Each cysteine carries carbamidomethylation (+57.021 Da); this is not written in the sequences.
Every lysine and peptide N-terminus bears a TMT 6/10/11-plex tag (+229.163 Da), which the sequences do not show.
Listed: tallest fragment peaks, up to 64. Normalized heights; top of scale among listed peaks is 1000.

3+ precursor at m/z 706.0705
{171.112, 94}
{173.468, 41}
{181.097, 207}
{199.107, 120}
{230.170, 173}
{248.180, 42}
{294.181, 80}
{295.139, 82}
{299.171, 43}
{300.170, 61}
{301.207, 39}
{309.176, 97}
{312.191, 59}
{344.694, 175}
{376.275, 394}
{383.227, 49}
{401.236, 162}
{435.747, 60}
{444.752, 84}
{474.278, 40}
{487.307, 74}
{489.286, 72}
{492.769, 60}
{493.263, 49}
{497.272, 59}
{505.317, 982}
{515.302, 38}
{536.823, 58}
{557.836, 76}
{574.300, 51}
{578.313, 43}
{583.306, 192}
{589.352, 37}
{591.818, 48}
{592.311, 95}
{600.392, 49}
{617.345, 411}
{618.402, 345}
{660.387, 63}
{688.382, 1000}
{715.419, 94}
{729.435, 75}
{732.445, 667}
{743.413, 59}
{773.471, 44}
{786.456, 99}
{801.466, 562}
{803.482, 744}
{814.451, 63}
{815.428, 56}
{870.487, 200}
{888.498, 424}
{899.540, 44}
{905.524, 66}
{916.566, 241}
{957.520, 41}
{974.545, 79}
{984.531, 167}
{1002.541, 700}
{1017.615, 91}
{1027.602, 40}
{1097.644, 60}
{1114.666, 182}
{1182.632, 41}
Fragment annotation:
688.38,b5
505.32,y2
803.48,y5
1002.54,b8
732.45,y4
801.47,b6
888.50,b7
617.35,b4
376.28,y1
618.40,y3
916.57,y6
181.10,internal-PT-H2O
870.49,b7-H2O
1114.67,y8
230.17,whole tag
984.53,b8-H2O
199.11,internal-PT
786.46,y5-NH3
171.11,internal-PT-CO
715.42,y4-NH3
1017.62,y7
294.18,internal-PTL-H2O
974.55,a8
557.84,y8 2+
487.31,y2-H2O
489.29,b3
660.39,a5
1097.64,y8-NH3
497.27,internal-PTLAN
312.19,internal-PTL
383.23,internal-PTLA
600.39,y3-H2O
773.47,a6
899.54,y6-NH3
299.17,internal-LAN
1182.63,b10-H2O
301.21,b1
589.35,a4
Proposed peptides:
1. ASTQALSNPTLANIEK: very strong, 99%
Molecular formula: C86[13C]8H160N22[15N]2O30 | Intensity explained: 83% | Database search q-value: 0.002 | Protein: Cytochrome c oxidase polypeptide V (CTHT_0001220, G0RZ05) | Location: 23-38 | Peptide ends: one end was not made by the enzyme | Order taken from the database: S2-T3

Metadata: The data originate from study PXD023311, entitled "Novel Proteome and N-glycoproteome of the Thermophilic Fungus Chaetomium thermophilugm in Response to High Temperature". Biological source: Thermochaetoides thermophila. The sample: strain: CGMCC 3.17990; material: mycelium; medium: CCM medium; time: 3 days growth; temperature: 30, 50 and 55 °C mixed in one TMT set; fraction: 9. Enzyme used for proteolysis: trypsin. Instrument = Q Exactive Plus; fragmentation = HCD.